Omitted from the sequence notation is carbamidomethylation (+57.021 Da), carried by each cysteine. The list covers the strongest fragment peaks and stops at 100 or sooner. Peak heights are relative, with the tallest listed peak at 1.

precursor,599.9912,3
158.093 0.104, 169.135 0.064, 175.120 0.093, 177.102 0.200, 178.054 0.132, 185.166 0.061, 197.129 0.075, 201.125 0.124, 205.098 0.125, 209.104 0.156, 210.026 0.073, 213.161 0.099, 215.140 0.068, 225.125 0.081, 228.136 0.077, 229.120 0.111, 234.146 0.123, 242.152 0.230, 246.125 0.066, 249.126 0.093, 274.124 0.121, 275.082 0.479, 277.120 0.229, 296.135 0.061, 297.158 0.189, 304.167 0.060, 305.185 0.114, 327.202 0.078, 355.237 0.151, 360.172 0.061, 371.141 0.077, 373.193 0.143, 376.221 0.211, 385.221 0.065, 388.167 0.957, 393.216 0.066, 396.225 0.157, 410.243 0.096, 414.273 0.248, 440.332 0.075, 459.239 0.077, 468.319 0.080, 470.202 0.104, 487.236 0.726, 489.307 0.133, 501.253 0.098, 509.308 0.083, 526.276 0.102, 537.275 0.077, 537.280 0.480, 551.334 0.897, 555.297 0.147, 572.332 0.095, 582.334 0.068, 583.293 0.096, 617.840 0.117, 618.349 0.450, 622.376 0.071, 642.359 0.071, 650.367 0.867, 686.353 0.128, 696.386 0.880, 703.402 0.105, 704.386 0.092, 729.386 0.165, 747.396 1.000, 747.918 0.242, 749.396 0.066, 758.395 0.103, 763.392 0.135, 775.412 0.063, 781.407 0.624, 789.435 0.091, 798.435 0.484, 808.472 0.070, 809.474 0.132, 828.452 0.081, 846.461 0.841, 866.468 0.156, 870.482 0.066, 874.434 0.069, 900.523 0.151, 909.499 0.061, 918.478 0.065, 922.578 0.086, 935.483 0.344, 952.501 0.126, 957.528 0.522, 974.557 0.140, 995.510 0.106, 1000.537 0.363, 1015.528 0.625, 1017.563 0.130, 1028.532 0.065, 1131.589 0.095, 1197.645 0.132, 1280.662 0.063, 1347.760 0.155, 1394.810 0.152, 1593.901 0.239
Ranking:
* AHSIQIMK[+43.0058]VEEIAASK | 90%
Molecular formula: C77H132N22O25S; Explained intensity: 34%; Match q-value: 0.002; Source protein: Large ribosomal subunit protein eL20 (RPL18A, Q02543); Organism: Homo sapiens; Neutral mass: 1796.952 Da; Stretches of unproven order: A1-H2, I4-Q5, S15-K16
Marked peaks: 747.40 y7+, 650.37 b6+, 846.46 y8+, 781.41 b7+, 537.28 b5+, 618.35 y6+, 1000.54 y9-NH3+, 935.48 b8-NH3+, 376.22 y4+, 729.39 y7-H2O+, 209.10 b2+, 355.24 internal IQI, 373.19 internal QIM, 763.39 b7-H2O+, 489.31 y5+, 1017.56 y9+, 952.50 b8+, 234.15 y2+, 305.19 y3+, 1131.59 y10-NH3+, 828.45 y8-H2O+, 296.14 b3+

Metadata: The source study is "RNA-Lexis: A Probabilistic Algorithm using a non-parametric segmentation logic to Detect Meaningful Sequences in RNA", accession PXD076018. The sample was sourced from Homo sapiens. Digest: trypsin. Data were collected on Orbitrap Exploris 480. Fragment m/z values are singly charged equivalents where a charge could be assigned, and as recorded otherwise.